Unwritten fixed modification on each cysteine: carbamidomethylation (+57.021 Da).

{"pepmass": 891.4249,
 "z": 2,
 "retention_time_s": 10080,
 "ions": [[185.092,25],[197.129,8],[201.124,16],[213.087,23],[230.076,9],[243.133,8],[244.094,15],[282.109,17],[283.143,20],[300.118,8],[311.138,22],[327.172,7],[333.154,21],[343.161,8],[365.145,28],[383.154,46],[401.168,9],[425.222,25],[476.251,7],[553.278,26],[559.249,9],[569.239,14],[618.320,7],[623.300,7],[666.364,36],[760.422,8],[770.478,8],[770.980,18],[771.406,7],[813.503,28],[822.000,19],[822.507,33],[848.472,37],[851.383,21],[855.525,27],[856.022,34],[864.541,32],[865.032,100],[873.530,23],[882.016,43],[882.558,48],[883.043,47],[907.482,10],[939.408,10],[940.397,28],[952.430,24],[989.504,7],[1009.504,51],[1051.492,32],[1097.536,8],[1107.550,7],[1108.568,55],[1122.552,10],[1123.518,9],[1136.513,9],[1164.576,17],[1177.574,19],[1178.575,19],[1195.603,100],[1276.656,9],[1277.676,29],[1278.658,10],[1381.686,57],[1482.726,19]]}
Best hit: DPSTWSVDEVIQFMK [0.99]
Formula: C80H120N18O26S
Calculated monoisotopic mass: 1780.8342 Da
Precursor error: +0.6 ppm
Share of listed intensity explained: 36%
Cleavages seen: 9 of 14
Species: Homo sapiens
Peak assignments:
m/z 1195.60: y10
m/z 1381.69: y11
m/z 1108.57: y9
m/z 1009.50: y8
m/z 383.15: b4-H2O
m/z 666.36: y5
m/z 553.28: y4
m/z 425.22: y3
m/z 185.09: a2
m/z 213.09: b2
m/z 1178.58: y10-NH3
m/z 1482.73: y12
m/z 282.11: b3-H2O
m/z 569.24: b5-H2O
m/z 401.17: b4
m/z 559.25: PSTWS internal
m/z 300.12: b3

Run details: The sample under study is from Homo sapiens. Sample details: run type: fraction series; material: cell lysate tryptic digest; method: 2D SCX-RP UHPLC-MS/MS, long gradients; fraction: SCX 10 mM salt step. Protease for the digest: trypsin. The experiment used HCD for fragmentation.